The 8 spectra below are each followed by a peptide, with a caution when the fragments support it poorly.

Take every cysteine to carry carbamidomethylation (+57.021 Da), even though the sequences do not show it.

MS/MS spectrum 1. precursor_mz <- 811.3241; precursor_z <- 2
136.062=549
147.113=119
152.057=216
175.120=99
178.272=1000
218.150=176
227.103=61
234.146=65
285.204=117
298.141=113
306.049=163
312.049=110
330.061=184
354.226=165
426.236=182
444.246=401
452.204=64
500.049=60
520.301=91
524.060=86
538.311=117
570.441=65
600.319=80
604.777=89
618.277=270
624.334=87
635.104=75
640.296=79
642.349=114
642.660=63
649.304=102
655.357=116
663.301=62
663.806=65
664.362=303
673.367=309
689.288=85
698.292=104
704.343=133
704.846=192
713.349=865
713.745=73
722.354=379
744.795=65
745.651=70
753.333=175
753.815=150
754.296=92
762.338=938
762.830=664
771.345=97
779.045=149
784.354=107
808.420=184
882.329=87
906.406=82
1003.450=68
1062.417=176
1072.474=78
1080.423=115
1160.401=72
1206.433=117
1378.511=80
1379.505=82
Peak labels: y1 at 147.11, y2 at 218.15, b2 at 285.20, internal PEA at 298.14, b3-H3PO4 at 354.23, y4-H2O at 426.24, y4 at 444.25, b3 at 452.20, b5-H3PO4 at 618.28, y6-H2O at 624.33, y6 at 642.35, b12-H3PO4^2 at 689.29, y12-H3PO4^2 at 698.29, prec-H3PO4^2 at 762.34, prec-H3PO4^2 13C at 762.83, y8-H3PO4 at 808.42, b7-H3PO4 at 882.33, y8 at 906.41, y10-H3PO4 at 1072.47, b9-H3PO4 at 1080.42, b9-H2O at 1160.40
Best candidate: KRS[Phospho]PS[Phospho]PS[Phospho]PTPEAK (0.95)
Observed mass: 1620.634 Da

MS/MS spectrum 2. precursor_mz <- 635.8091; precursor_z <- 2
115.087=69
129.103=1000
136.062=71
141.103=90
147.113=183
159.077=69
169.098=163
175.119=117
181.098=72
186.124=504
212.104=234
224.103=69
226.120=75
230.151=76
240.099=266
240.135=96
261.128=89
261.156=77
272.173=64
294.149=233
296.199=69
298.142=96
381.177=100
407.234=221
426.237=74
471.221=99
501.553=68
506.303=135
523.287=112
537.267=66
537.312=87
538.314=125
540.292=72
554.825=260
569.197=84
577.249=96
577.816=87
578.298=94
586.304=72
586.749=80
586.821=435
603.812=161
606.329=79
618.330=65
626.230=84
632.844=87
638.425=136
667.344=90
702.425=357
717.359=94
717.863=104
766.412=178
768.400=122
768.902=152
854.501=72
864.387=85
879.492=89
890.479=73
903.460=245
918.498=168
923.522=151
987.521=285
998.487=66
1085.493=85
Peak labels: y1-H2O at 129.10, y1 at 147.11, b2-NH3 at 169.10, b2 at 186.12, y2-CH4SO at 230.15, y2 at 294.15, internal PVV at 296.20, y3 at 407.23, b5-H3PO4 at 471.22, y4 at 506.30, b5 at 569.20, prec-H3PO4^2 at 586.82, prec-CH4SO^2 at 603.81, y6-CH4SO at 638.43, b7-H3PO4 at 667.34, y6 at 702.43, b8-H3PO4 at 766.41, y8-CH4SO at 854.50, b8 at 864.39, b9-H3PO4 at 879.49, y8 at 918.50, y9-H3PO4 at 987.52, y9 at 1085.49
Best candidate: GKS[Phospho]SEPVVIM[Oxidation]K (0.95)
Observed mass: 1269.604 Da

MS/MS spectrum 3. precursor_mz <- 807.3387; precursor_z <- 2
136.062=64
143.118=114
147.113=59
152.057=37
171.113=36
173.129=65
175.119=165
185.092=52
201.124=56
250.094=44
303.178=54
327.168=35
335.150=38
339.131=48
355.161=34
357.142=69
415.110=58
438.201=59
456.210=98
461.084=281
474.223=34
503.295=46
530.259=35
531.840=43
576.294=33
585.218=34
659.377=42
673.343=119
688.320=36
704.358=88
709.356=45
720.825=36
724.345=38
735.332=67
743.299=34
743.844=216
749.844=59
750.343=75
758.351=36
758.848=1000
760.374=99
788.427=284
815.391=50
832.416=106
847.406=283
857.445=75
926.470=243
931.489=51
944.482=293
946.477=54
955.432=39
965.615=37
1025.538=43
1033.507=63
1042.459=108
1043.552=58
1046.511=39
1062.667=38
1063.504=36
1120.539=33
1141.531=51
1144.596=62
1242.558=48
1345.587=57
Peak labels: no assignments
Best candidate: no confident match
Observed mass: 1612.663 Da

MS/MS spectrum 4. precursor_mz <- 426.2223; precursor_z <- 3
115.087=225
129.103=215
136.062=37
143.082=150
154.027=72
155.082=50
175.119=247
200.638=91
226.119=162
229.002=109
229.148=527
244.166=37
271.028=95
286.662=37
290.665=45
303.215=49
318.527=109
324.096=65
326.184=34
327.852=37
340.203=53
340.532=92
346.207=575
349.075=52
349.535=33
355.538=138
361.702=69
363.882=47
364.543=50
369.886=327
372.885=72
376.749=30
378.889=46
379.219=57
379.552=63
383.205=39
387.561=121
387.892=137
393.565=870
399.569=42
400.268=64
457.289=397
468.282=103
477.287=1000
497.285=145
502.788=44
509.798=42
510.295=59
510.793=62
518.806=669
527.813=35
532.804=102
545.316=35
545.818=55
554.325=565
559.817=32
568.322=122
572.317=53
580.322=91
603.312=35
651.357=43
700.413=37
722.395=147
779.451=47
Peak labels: a2 at 115.09, b2 at 143.08, internal GP at 155.08, y1 at 175.12, y3^2 at 200.64, b3-H3PO4 at 226.12, y4^2 at 229.15, y5^2 at 286.66, y2 at 303.22, y8^3 at 318.53, b3 at 324.10, b7-H3PO4^2 at 361.70, prec-H3PO4^3 at 393.57, y3 at 400.27, y4 at 457.29, y8-H2O^2 at 468.28, y8^2 at 477.29, internal PRKD at 497.29, b10-H3PO4^2 at 502.79, y9-H3PO4^2 at 518.81, y5 at 572.32, y10^2 at 603.31, internal PRKDGP at 651.36, y6 at 700.41, b7-H3PO4 at 722.40
Best candidate: AAT[Phospho]PRKDGPKR (0.99)
Observed mass: 1275.645 Da

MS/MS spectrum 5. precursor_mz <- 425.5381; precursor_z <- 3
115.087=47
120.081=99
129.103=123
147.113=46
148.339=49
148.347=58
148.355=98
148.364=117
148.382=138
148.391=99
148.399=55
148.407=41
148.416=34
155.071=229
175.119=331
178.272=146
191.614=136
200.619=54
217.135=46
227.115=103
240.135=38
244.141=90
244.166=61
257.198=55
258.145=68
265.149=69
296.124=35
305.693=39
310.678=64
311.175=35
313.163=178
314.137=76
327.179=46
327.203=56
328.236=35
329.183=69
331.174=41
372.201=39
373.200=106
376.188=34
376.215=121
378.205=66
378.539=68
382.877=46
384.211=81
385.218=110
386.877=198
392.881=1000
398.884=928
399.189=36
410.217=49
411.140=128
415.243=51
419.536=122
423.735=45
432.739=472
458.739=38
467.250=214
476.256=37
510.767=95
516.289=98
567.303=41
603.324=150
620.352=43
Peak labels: immonium F at 120.08, y1 at 175.12, b2-NH3 at 227.12, b2 at 244.14, y5^2 at 310.68, y5^2 13C at 311.18, b3-H3PO4 at 313.16, y6^2 at 384.21, prec-H3PO4^3 at 392.88, b4-H3PO4 at 410.22, b3 at 411.14, y3-NH3 at 415.24, prec-H2O^3 at 419.54, y7-H2O^2 at 423.74, y7^2 at 432.74, y8-H3PO4^2 at 467.25, y4-NH3 at 516.29, y5-NH3 at 603.32, y5 at 620.35
Best candidate: SRS[Phospho]PFSTTRR (0.99)
Observed mass: 1273.592 Da

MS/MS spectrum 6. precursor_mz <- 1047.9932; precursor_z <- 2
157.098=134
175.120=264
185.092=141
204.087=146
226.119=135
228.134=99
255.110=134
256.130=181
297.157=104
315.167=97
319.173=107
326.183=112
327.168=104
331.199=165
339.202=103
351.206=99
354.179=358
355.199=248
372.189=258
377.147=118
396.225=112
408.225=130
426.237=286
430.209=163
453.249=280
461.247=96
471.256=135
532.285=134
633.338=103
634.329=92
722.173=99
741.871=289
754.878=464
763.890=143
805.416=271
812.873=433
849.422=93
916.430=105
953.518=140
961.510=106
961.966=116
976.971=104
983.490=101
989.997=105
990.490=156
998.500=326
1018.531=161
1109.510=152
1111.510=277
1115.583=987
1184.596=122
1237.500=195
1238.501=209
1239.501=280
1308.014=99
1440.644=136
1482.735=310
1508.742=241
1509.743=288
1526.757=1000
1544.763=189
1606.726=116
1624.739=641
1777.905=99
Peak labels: internal VG at 157.10, y1 at 175.12, internal PS at 185.09, b3-H2O at 226.12, internal VGA at 228.13, internal SVGA at 315.17, y3 at 319.17, b5-H2O at 354.18, internal AVPS at 355.20, b5 at 372.19, b6-H2O at 453.25, y5 at 461.25, b6 at 471.26, y6 at 532.29, y7 at 633.34, y18-H3PO4^2 at 763.89, y9 at 805.42, y18^2 at 812.87, y11 at 961.51, y12 at 1018.53, y13 at 1115.58, y14-H3PO4 at 1184.60, y16 at 1440.64, y18-H3PO4 at 1526.76, y18-H2O at 1606.73, y18 at 1624.74
Best candidate: GSVGAVPSGTS[Phospho]PGGVATTAAAGSR (0.95)
Observed mass: 2093.972 Da

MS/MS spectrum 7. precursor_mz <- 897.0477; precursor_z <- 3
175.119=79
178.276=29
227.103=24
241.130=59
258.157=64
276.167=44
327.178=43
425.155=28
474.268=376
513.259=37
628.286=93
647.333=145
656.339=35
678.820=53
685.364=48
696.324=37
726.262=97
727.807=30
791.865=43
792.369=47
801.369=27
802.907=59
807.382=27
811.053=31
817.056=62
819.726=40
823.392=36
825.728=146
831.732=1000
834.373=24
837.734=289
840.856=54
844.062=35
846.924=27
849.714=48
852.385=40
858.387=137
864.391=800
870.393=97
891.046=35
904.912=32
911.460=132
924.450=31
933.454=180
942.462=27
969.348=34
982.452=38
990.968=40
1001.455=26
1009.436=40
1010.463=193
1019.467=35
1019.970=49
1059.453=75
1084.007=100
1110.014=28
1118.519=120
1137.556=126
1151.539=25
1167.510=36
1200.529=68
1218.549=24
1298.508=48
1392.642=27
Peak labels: y1 at 175.12, internal PE at 227.10, b2-NH3 at 241.13, b2 at 258.16, y2 at 276.17, b3-H3PO4 at 327.18, b3 at 425.16, y4 at 474.27, b4-H3PO4 at 513.26, b5-H3PO4 at 628.29, y12-H3PO4^2 at 647.33, b12-H3PO4^2 at 678.82, y7-H3PO4 at 685.36, y12^2 at 696.32, b5 at 726.26, b12^2 at 727.81, b14-H3PO4^2 at 791.87, b14-H3PO4^2 13C at 792.37, y15-H3PO4^2 at 802.91, b14^2 at 840.86, prec-H3PO4^3 at 864.39, prec-H2O^3 at 891.05, b16-H3PO4^2 at 904.91, y9-H3PO4 at 911.46, y18-H3PO4^2 at 933.45, b8-H2O at 969.35, y18^2 at 982.45, y19-H3PO4^2 at 990.97, y9 at 1009.44, b19-H3PO4^2 at 1059.45, y20-H3PO4^2 at 1084.01, y11-H3PO4 at 1137.56, y21-H3PO4^2 at 1167.51, b11-H3PO4 at 1200.53, b11 at 1298.51
Best candidate: TRS[Phospho]WDSSSPVDRPEPEAAS[Phospho]PTTR (0.98)
Observed mass: 2688.121 Da

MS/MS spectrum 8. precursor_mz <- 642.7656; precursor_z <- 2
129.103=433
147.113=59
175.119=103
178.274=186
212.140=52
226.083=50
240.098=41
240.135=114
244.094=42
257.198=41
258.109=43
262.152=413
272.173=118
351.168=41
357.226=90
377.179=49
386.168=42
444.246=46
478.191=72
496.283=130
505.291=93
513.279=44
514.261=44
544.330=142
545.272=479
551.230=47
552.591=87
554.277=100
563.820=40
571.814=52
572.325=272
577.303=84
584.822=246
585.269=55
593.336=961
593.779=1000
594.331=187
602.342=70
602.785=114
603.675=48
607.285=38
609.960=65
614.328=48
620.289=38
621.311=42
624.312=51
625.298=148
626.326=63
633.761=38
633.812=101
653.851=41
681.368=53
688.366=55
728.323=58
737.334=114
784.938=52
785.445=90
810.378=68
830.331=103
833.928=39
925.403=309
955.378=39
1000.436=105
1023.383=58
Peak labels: no assignments
Best candidate: none found
Observed mass: 1283.517 Da

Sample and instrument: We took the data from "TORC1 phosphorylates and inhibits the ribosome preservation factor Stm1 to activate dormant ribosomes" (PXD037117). Species listed for the study: Saccharomyces cerevisiae and Homo sapiens. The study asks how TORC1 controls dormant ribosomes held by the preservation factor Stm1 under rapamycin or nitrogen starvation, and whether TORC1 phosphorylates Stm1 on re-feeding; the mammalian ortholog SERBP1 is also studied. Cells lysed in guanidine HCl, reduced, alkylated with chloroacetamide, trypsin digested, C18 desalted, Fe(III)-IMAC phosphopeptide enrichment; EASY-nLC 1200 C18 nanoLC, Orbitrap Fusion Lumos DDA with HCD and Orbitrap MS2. Mass spectrometer: Orbitrap Fusion Lumos.